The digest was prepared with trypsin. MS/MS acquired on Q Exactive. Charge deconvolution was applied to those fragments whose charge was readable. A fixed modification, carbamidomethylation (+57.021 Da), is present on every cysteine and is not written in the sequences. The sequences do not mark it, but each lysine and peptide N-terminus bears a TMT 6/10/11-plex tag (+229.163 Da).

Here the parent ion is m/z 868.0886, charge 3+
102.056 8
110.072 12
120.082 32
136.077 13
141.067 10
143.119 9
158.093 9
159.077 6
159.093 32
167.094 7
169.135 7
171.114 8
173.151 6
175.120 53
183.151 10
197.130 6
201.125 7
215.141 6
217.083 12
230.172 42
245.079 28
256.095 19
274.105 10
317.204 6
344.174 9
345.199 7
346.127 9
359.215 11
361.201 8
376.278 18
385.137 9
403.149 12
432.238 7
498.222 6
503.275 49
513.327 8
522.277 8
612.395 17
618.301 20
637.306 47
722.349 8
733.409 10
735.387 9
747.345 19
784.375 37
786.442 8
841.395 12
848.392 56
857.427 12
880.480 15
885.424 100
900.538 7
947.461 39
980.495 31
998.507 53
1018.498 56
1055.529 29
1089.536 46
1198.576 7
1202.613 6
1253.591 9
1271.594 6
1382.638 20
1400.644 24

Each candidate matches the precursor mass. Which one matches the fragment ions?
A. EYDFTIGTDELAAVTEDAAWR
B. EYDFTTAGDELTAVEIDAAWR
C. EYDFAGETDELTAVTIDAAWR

EYDFTIGTDELAAVTEDAAWR, option A. The matched b and y ions number 20 for A, 10 for B and 9 for C.

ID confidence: 0.99
Peaks accounted for: 175.120 -> y1; 361.201 -> y2; 432.238 -> y3; 503.275 -> y4; 618.301 -> y5; 747.345 -> y6; 848.392 -> y7; 947.461 -> y8; 1018.498 -> y9; 1089.536 -> y10; 1202.613 -> y11; 359.215 -> b1; 522.277 -> b2; 637.306 -> b3; 784.375 -> b4; 885.424 -> b5; 998.507 -> b6; 1055.529 -> b7; 1271.594 -> b9; 1400.644 -> b10; 158.093 -> y1-NH3; 344.174 -> y2-NH3; 980.495 -> b6-H2O; 1253.591 -> b9-H2O; 1382.638 -> b10-H2O; 857.427 -> a5; 141.067 -> int(GT-H2O); 143.119 -> int(IG-CO); 159.077 -> int(GT); 171.114 -> int(IG); 197.130 -> int(TI-H2O); 201.125 -> int(VT); 215.141 -> int(TI); 217.083 -> int(TD); 245.079 -> int(DE); 256.095 -> int(GTD-H2O); 274.105 -> int(GTD); 346.127 -> int(TDE); 403.149 -> int(GTDE); 102.056 -> imm(E); 120.082 -> imm(F); 136.077 -> imm(Y); 159.093 -> imm(W); 230.172 -> cleaved tag